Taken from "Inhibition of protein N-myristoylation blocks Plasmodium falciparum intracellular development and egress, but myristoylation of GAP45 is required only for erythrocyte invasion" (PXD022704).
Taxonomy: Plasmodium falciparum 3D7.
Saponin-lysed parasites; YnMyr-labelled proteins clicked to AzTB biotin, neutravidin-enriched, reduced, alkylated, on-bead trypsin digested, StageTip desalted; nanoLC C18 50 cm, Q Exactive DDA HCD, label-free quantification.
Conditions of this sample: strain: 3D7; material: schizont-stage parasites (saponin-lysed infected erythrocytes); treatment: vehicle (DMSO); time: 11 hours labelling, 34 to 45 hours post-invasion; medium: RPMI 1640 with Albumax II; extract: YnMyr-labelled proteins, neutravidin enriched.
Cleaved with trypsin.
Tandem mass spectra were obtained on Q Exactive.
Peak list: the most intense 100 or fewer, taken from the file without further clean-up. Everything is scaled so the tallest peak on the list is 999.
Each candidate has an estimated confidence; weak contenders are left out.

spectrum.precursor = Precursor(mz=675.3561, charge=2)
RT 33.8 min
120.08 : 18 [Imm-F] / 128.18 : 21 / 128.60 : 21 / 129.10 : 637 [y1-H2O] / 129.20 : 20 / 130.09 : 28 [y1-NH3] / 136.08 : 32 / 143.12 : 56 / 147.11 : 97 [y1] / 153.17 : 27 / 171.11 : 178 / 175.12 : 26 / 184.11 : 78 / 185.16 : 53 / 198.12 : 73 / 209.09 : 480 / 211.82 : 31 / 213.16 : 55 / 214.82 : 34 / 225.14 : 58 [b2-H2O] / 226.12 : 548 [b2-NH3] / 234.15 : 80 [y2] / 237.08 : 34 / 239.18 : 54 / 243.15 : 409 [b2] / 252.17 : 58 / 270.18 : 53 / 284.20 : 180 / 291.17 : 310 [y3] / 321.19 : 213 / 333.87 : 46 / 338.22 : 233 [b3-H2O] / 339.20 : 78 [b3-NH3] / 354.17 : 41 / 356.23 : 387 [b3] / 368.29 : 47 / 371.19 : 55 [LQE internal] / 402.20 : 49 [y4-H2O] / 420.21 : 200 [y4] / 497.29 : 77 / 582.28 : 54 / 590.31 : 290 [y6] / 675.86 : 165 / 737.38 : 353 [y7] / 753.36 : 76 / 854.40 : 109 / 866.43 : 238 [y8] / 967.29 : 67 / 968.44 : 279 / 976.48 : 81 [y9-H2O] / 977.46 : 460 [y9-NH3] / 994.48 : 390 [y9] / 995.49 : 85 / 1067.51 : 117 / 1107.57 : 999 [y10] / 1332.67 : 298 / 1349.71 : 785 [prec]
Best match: NKLQEFGIEGSK (prob. 0.99)
PTMs: none | Formula: C59H96N16O20 | Precursor error: -0.8 ppm | Matched intensity: 68% | Cleavages seen: 9 of 11 | Neutral mass: 1348.698 Da
Another precursor seems to contribute: AVIVNTYEGQTR, 2+, precursor 675.85. Ions: b2 = 171.11, y1 = 175.12, b3 = 284.20, y7 = 854.40, y8 = 968.44, y9 = 1067.51